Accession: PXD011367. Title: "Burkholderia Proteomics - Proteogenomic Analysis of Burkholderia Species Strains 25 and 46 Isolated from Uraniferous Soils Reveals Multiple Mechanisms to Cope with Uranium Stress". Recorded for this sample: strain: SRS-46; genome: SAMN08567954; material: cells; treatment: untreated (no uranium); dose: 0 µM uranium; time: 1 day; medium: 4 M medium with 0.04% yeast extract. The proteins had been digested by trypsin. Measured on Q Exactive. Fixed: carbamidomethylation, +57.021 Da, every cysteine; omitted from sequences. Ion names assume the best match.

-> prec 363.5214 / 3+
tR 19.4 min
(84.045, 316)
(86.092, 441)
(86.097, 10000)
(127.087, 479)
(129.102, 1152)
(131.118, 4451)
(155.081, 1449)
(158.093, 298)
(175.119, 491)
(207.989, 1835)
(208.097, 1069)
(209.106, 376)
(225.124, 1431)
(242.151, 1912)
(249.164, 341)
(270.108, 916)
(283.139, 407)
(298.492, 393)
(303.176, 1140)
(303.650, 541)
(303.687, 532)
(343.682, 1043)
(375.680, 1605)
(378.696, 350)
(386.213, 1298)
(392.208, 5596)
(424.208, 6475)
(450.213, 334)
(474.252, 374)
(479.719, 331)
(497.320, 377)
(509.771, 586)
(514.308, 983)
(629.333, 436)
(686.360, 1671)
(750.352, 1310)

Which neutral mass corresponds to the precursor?
Computed: 1087.542 Da. Method: (m/z − 1.00728) × 3.

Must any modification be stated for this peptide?
Yes (oxidation on M7).

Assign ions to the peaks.
175.119 = y1, 303.176 = y3, 450.213 = y4, 750.352 = y7, 375.680 = y7++, 424.208 = y8++, 283.139 = y8+++, 242.151 = b2, 158.093 = y1-NH3, 386.213 = y4-CH4SO, 514.308 = y5-CH4SO, 629.333 = y6-CH4SO, 686.360 = y7-CH4SO, 343.682 = y7-CH4SO++, 392.208 = y8-CH4SO++, 479.719 = y9-NH3++, 225.124 = b2-NH3, 127.087 = int. PG-CO, 155.081 = int. PG, 270.108 = int. PGD, 84.045 = immonium Q-NH3, 86.097 = immonium L/I

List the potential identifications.
LQPGDKM[Oxidation]AGR
How sure: near certain